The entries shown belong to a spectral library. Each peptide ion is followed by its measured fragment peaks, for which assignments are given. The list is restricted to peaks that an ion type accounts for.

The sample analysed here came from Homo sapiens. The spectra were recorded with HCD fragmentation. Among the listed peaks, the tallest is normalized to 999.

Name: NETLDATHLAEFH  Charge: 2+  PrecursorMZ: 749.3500
Peak: 102.055 / 131 "immonium E"
Peak: 110.072 / 800 "immonium H"
Peak: 120.081 / 541 "immonium F"
Peak: 156.077 / 999 "y1"
Peak: 185.127 / 145 "LA internal"
Peak: 187.144 / 170 "TL-CO internal"
Peak: 197.128 / 94 "TL-H2O internal"
Peak: 215.139 / 131 "TL internal"
Peak: 216.098 / 317 "a2"
Peak: 226.082 / 210 "b2-H2O"
Peak: 227.066 / 79 "b2-NH3"
Peak: 244.092 / 660 "b2"
Peak: 251.150 / 123 "HL internal"
Peak: 285.134 / 104 "y2-H2O"
Peak: 303.145 / 339 "y2"
Peak: 327.130 / 378 "b3-H2O"
Peak: 345.140 / 269 "b3"
Peak: 377.188 / 79 "y6++"
Peak: 414.178 / 88 "y3-H2O"
Peak: 432.188 / 82 "y3"
Peak: 503.223 / 240 "y4"
Peak: 598.301 / 118 "y5-H2O"
Peak: 616.309 / 197 "y5"
Peak: 627.807 / 210 "y11++"
Peak: 740.836 / 113 "precursor-NH3++"
Peak: 753.369 / 218 "y6"
Peak: 854.413 / 166 "y7"
Peak: 925.454 / 178 "y8"
Peak: 995.480 / 78 "b9"
Peak: 1040.482 / 336 "y9"
Peak: 1153.564 / 166 "y10"
Peak: 1195.547 / 98 "b11"
Peak: 1254.614 / 162 "y11"
Peak: 1342.618 / 92 "b12"
How sure: high, 99%

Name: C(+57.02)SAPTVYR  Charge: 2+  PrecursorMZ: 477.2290
Peak: 112.087 / 36 "immonium R-NH3"
Peak: 133.043 / 210 "a1"
Peak: 136.076 / 136 "immonium Y"
Peak: 171.112 / 57 "PT-CO internal"
Peak: 175.119 / 248 "y1"
Peak: 181.097 / 69 "PT-H2O internal"
Peak: 199.108 / 72 "PT internal"
Peak: 220.075 / 258 "a2"
Peak: 230.059 / 215 "b2-H2O"
Peak: 248.070 / 198 "b2"
Peak: 263.139 / 683 "VY internal"
Peak: 280.166 / 34 "PTV-H2O internal"
Peak: 298.176 / 38 "PTV internal"
Peak: 301.096 / 253 "b3-H2O"
Peak: 318.179 / 187 "y5++"
Peak: 319.107 / 147 "b3"
Peak: 321.155 / 62 "y2-NH3"
Peak: 338.183 / 63 "y2"
Peak: 420.222 / 30 "y3-NH3"
Peak: 437.251 / 96 "y3"
Peak: 538.299 / 176 "y4"
Peak: 617.337 / 55 "y5-H2O"
Peak: 618.329 / 71 "y5-NH3"
Peak: 635.351 / 999 "y5"
Peak: 706.387 / 385 "y6"
Peak: 793.420 / 246 "y7"
How sure: high, 99%

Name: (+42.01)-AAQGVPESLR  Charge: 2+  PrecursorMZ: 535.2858
Peak: 158.093 / 19 "y1-NH3"
Peak: 167.081 / 14 "b2-H2O"
Peak: 175.119 / 49 "y1"
Peak: 185.092 / 111 "b2"
Peak: 186.086 / 30 "QG internal"
Peak: 200.103 / 170 "AQ internal"
Peak: 257.124 / 85 "AQG internal"
Peak: 285.156 / 41 "a3"
Peak: 301.169 / 71 "y5++"
Peak: 313.150 / 131 "b3"
Peak: 353.145 / 45 "b4-NH3"
Peak: 356.192 / 13 "AQGV internal"
Peak: 370.172 / 413 "b4"
Peak: 375.235 / 64 "y3"
Peak: 434.239 / 47 "y8-H2O++"
Peak: 469.240 / 22 "b5"
Peak: 504.278 / 19 "y4"
Peak: 584.306 / 48 "y5-NH3"
Peak: 601.331 / 999 "y5"
Peak: 700.399 / 84 "y6"
Peak: 757.420 / 487 "y7"
Peak: 868.454 / 39 "y8-NH3"
Peak: 885.480 / 50 "y8"
How sure: high, 99%

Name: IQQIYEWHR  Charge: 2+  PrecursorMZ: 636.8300
Peak: 110.072 / 22 "immonium H"
Peak: 136.076 / 202 "immonium Y"
Peak: 159.091 / 50 "immonium W"
Peak: 175.119 / 266 "y1"
Peak: 214.155 / 51 "a2"
Peak: 225.122 / 189 "b2-NH3"
Peak: 242.150 / 618 "b2"
Peak: 257.124 / 60 "QQ internal"
Peak: 312.177 / 191 "y2"
Peak: 353.180 / 168 "b3-NH3"
Peak: 370.209 / 326 "b3"
Peak: 498.255 / 243 "y3"
Peak: 507.252 / 178 "y7-H2O++"
Peak: 516.253 / 75 "y7++"
Peak: 571.279 / 80 "y8-H2O++"
Peak: 571.778 / 349 "y8-NH3++"
Peak: 627.297 / 319 "y4"
Peak: 790.362 / 709 "y5"
Peak: 903.448 / 545 "y6"
Peak: 1014.482 / 195 "y7-NH3"
Peak: 1031.501 / 999 "y7"
Peak: 1142.531 / 63 "y8-NH3"
How sure: high, 99%